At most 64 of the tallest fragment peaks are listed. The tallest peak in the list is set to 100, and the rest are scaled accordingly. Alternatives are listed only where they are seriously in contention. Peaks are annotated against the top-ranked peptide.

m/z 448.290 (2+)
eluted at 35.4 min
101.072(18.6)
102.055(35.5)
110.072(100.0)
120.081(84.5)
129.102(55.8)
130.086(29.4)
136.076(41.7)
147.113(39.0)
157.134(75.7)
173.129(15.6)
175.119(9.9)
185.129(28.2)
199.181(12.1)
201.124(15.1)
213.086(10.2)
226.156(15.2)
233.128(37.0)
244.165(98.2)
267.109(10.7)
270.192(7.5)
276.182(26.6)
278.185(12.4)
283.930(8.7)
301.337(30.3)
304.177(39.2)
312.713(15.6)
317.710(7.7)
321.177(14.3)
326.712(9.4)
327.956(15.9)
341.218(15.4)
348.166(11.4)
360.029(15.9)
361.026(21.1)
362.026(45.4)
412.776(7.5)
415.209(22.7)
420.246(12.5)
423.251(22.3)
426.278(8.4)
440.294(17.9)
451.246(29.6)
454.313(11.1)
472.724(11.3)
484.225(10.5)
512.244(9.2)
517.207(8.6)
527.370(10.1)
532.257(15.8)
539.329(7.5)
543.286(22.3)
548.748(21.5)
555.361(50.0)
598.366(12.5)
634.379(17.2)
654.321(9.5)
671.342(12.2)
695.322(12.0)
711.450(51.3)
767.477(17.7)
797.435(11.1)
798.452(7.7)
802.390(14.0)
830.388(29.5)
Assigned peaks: 147.113 y1 +K | 244.165 y2 +P | 341.218 y3 +P | 598.366 y5 +RT | 711.450 y6 +I | 412.776 y7^2 +I | 185.129 b2 +AI | 454.313 b4 +IR | 555.361 b5 +T | 278.185 b5^2 | 326.712 b6^2 +P | 129.102 y1-18 | 130.086 y1-17 | 226.156 y2-18 | 317.710 b6-18^2 | 157.134 a2 | 527.370 a5
Best candidate: AIIRTPPK (confidence 99%)
Molecular formula: C41H74N12O10
Calculated mass: 894.5651 Da
Cleavages seen: 7 of 7
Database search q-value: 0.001
Source protein: Microtubule-associated protein 2 (Map2, P20357)
Protein positions: 1646-1653
Taxon: Mus musculus
Residues whose order the peaks leave open: none

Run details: Taxonomy: Mus musculus. Sample conditions: strain: C57BL/10J; extract: SDS lysate, MED FASP LysC and trypsin digest. Cleavage enzyme: trypsin. Acquired on Q Exactive HF with HCD.